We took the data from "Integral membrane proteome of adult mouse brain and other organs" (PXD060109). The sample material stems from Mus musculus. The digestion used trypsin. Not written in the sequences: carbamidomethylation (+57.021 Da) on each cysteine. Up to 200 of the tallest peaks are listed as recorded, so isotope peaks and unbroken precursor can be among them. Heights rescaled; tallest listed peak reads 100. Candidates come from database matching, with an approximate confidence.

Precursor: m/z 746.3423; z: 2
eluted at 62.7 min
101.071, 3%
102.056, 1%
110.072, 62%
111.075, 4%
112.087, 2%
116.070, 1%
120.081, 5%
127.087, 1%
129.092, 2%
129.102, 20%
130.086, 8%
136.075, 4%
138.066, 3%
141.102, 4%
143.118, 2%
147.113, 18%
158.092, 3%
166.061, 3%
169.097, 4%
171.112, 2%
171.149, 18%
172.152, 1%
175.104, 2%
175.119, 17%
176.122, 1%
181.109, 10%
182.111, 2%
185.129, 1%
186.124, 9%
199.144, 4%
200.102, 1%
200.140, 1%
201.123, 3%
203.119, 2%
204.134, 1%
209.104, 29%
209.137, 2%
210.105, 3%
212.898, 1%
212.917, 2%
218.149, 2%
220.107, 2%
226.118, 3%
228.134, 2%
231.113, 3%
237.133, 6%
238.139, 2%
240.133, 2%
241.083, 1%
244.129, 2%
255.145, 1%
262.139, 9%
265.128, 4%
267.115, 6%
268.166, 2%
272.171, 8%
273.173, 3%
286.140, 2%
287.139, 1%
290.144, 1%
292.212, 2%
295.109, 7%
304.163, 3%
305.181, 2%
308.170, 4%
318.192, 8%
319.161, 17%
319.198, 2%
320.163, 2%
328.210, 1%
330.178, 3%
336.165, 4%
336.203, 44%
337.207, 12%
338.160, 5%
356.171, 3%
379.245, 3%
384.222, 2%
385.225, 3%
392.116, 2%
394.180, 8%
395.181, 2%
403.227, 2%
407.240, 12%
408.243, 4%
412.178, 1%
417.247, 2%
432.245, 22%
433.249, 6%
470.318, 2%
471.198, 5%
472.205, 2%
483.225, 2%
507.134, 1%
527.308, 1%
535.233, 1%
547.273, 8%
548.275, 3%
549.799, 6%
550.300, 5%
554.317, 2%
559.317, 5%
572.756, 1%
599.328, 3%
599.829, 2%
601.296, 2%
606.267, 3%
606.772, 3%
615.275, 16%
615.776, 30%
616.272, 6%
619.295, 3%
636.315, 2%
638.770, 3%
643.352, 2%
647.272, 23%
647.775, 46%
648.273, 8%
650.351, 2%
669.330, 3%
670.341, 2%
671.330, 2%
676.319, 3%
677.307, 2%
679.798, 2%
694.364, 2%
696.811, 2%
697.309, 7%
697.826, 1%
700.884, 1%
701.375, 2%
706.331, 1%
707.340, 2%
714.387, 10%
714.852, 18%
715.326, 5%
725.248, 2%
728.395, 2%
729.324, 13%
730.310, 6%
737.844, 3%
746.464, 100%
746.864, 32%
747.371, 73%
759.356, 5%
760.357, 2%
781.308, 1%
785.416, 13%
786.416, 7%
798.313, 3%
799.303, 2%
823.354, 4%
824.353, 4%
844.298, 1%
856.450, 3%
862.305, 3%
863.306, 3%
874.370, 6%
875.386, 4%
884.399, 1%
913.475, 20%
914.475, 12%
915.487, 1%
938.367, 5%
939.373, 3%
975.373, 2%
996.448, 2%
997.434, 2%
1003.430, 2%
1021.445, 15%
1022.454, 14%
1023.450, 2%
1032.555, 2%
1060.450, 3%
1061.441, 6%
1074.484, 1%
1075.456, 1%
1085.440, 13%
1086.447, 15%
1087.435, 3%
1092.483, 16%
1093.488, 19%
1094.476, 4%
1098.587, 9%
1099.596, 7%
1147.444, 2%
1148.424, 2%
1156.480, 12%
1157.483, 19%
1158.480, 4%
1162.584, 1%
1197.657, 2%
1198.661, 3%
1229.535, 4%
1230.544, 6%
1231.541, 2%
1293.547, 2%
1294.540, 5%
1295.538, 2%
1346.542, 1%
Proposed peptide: VVHAFDM[Oxidation]EDLGDK
Confidence in the match: firm
Mods: oxidation on M7 | Molecular formula: C64H98N16O23S | Precursor mass error: -0.7 ppm | Cleavages seen: 11 of 12 | Taxon: Mus musculus | Precursor neutral mass: 1490.670 Da
Identified fragments:
  147.113 y1 +K
  262.139 y2 +D
  319.161 y3 +G
  432.245 y4 +L
  547.273 y5 +D
  676.319 y6 +E
  823.354 y7 +M[Oxidation]
  412.178 y7++
  1085.440 y9 +FD
  1156.480 y10 +A
  1293.547 y11 +H
  647.272 y11++
  696.811 y12++ +V
  199.144 b2 +VV
  336.203 b3 +H
  407.240 b4 +A
  669.330 b6 +FD
  1230.544 b11
  615.776 b11++
  129.102 y1-H2O
  130.086 y1-NH3
  244.129 y2-H2O
  759.356 y7-CH4SO
  1021.445 y9-CH4SO
  1092.483 y10-CH4SO
  1229.535 y11-CH4SO
  615.275 y11-CH4SO++
  318.192 b3-H2O
  606.772 b11-H2O++
  171.149 a2
  379.245 a4
  286.140 internal DLG
  308.170 internal VHA
  356.171 internal HAF
  471.198 internal HAFD
  102.056 imm. E
  110.072 imm. H
  120.081 imm. F
  111.075 imm. H isotope
  172.152 a2 isotope
  319.198 b3-H2O isotope
  320.163 y3 isotope
  337.207 b3 isotope
  408.243 b4 isotope
  433.249 y4 isotope
  472.205 internal HAFD isotope
  548.275 y5 isotope
  616.272 b11++ isotope
  760.357 y7-CH4SO isotope
  1022.454 y9-CH4SO isotope
  1023.450 y9-CH4SO 2nd isotope
  1086.447 y9 isotope
  1093.488 y10-CH4SO isotope
  1231.541 b11 isotope